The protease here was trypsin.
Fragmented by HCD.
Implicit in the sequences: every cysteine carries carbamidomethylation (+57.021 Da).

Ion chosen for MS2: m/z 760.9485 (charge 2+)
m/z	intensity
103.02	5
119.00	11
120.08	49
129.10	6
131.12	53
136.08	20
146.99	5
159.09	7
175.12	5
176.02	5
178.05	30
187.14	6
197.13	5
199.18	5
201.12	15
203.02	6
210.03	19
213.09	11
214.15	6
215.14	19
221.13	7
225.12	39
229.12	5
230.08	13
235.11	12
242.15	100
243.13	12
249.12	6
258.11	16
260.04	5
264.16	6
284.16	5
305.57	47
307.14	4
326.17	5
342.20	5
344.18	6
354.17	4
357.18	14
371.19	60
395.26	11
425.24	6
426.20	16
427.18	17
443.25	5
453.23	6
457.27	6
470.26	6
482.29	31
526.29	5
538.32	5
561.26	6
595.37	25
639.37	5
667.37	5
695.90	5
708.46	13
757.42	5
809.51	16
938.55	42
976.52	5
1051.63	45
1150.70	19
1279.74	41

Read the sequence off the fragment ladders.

The 2+ precursor at m/z 760.9485 corresponds to a neutral mass of 1519.882 Da.

Series: y; read from: C-terminus; start: water plus a proton (19.018):
y? 395.26: +376.24 = a gap (residues unknown)
y? 482.29: +87.03 = S
y? 595.37: +113.08 = L/I
y? 708.46: +113.09 = L/I
y? 809.51: +101.05 = T
y? 938.55: +129.04 = E
y? 1051.63: +113.08 = L/I
y? 1150.70: +99.07 = V
y? 1279.74: +129.04 = E
Taking the last y ion from MH+ leaves 241.15 = a mass that would fit L/I + Q

b ladder, starting at 1.007 for a proton, read from the N-terminus:
b2 242.15: +241.14 = a mass that would fit L/I + Q
b3 371.19: +129.04 = E
b4 470.26: +99.07 = V

That gives [241.14 Da]EVLETLLS[376.24 Da]; these steps do not settle the rest. Read L as L or I.

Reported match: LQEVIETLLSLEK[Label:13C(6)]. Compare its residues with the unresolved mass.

The gap of 241.14 is LQ, calculated 241.143.
The gap of 376.24 is LEK[Label:13C(6)], calculated 376.242.
The whole peptide comes to 1519.880 Da, against 1519.882 measured.

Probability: 99%
Fragment assignments: 187.14 [TL-28 internal], 197.13 [TL-18 internal], 201.12 [LS internal], 214.15 [a2], 215.14 [TL internal], 225.12 [b2-17], 229.12 [EV internal], 242.15 [b2], 243.13 [IE internal], 258.11 [QE internal], 264.16 [y2-18], 326.17 [IET-18 internal], 342.20 [EVI internal], 344.18 [IET internal], 354.17 [b3-17], 357.18 [QEV internal], 371.19 [b3], 395.26 [y3], 443.25 [VIET internal], 453.23 [b4-17], 457.27 [IETL internal], 470.26 [b4], 482.29 [y4], 595.37 [y5], 708.46 [y6], 809.51 [y7], 938.55 [y8], 1051.63 [y9], 1150.70 [y10], 1279.74 [y11]